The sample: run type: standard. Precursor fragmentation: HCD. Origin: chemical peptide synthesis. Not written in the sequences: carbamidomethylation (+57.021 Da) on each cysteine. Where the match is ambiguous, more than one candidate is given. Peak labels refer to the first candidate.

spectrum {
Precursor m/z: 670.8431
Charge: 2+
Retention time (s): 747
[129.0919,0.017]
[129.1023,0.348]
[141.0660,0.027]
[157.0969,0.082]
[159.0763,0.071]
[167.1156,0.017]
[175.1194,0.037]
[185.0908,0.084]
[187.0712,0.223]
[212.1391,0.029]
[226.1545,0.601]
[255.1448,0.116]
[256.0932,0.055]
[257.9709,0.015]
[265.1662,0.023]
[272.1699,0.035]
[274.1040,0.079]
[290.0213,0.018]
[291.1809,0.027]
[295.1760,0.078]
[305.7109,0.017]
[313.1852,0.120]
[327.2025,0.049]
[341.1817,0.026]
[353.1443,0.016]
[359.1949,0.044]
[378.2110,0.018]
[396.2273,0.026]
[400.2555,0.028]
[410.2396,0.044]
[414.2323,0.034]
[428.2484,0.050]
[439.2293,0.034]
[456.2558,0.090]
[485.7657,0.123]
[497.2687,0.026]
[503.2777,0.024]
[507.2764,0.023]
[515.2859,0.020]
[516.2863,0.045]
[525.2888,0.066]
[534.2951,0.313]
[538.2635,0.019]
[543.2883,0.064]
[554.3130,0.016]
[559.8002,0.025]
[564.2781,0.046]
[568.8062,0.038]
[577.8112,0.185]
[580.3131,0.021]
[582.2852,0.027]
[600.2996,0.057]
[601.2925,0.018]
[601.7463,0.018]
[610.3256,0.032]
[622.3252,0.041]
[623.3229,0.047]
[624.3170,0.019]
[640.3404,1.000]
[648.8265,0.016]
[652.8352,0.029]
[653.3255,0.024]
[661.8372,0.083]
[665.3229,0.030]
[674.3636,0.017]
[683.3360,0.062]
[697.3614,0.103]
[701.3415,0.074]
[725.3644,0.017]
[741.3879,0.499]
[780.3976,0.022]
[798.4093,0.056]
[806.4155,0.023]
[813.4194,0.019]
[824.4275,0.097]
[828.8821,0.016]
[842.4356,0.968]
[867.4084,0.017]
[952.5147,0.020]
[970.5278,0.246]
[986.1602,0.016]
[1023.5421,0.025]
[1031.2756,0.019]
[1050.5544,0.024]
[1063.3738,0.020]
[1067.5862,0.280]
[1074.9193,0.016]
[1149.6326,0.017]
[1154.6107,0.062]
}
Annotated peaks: 175.12 = y1, 272.17 = y2, 456.26 = y4, 543.29 = y5, 640.34 = y6, 741.39 = y7, 842.44 = y8, 970.53 = y9, 485.77 = y9++, 1067.59 = y10, 534.30 = y10++, 1154.61 = y11, 577.81 = y11++, 187.07 = b2, 274.10 = b3, 600.30 = b6, 701.34 = b7, 798.41 = b8, 255.14 = y2-NH3, 439.23 = y4-NH3, 622.33 = y6-H2O, 623.32 = y6-NH3, 824.43 = y8-H2O, 952.51 = y9-H2O, 1050.55 = y10-NH3, 525.29 = y10-H2O++, 568.81 = y11-H2O++, 256.09 = b3-H2O, 353.14 = b4-H2O, 582.29 = b6-H2O, 683.34 = b7-H2O, 780.40 = b8-H2O, 867.41 = b9-H2O, 159.08 = a2, 661.84 = prec-H2O++, 157.10 = int(SP-CO), 185.09 = int(SP), 226.15 = int(PK), 295.18 = int(SPK-H2O), 313.19 = int(SPK), 327.20 = int(PKT), 414.23 = int(SPKT), 428.25 = int(PKTT)
Suggested sequence: GESPKTTPSPSPR [0.99]
Mods: none; Molecular formula: C56H93N17O21; Error: -1.2 ppm; Matched intensity: 81%; Bonds covered: 10 of 12